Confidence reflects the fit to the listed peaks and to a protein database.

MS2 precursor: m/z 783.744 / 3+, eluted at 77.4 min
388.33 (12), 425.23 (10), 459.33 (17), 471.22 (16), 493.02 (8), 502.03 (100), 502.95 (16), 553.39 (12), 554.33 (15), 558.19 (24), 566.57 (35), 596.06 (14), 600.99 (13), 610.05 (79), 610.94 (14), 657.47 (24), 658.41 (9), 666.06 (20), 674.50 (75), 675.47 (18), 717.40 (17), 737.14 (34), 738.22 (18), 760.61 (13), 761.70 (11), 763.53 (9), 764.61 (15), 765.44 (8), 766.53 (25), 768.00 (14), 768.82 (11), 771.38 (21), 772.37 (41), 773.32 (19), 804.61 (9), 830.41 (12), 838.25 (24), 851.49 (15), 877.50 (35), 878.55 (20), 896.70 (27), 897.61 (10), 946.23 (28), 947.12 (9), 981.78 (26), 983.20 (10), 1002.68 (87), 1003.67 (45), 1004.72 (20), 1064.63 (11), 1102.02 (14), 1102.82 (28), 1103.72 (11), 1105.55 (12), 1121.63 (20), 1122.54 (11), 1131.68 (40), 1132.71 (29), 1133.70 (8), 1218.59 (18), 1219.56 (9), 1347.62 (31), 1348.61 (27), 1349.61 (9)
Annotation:
y3 +QIK	388.33
y4 +A	459.33
y6 +VV	657.47
y7 +F	804.61
y9 +PT	1002.68
y9(2+)	502.03
y10 +E	1131.68
y10(2+)	566.57
y13(2+) +NNI	737.14
b8	877.50
b10 +NN	1105.55
b10(2+)	553.39
b11 +I	1218.59
b11(2+)	610.05
b12 +E	1347.62
b12(2+)	674.50
b16(2+)	896.70
b17(2+) +V	946.23
b18(2+) +A	981.78
b11-18(2+)	600.99
b14-18(2+)	764.61
y6 isotope	658.41
b8 isotope	878.55
y9 isotope	1003.67
y10 isotope	1132.71
b11 isotope	1219.56
b12 isotope	1348.61
Best hit: EGFEDSLVNNIEPTFVVAQIK, 90%
Modifications: none | Molecular formula: C106H165N25O35 | Intensity explained: 60% | Backbone bonds with an ion: 9 of 20 | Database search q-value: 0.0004 | Residues whose order the peaks leave open: E1-V8, P13-T14, Q19-K21

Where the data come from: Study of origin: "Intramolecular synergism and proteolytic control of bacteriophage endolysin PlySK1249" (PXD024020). The study covers Streptococcus agalactiae FSL S3-026 and Streptococcus dysgalactiae subsp. equisimilis SK1249. The study examines how the multidomain architecture of the Streptococcus dysgalactiae phage endolysin PlySK1249 (amidase, LysM binding and CHAP endopeptidase domains) contributes to lysis and how host cell wall proteases cleave it. LC-MS/MS was used for three purposes: peptidoglycan digests from the full enzyme and truncated constructs, gel bands of proteolysed endolysin, and size-exclusion fractions of a cell wall protein extract, to identify the proteases. Peptidoglycan digests were filtered (5 kDa) and C18-desalted; gel bands and FASP-digested fractions were trypsin-digested. Nano-LC C18 reversed phase, data-dependent HCD on Q Exactive Plus or Orbitrap Fusion. Digested with trypsin. Fragment tolerance: 0.5 m/z.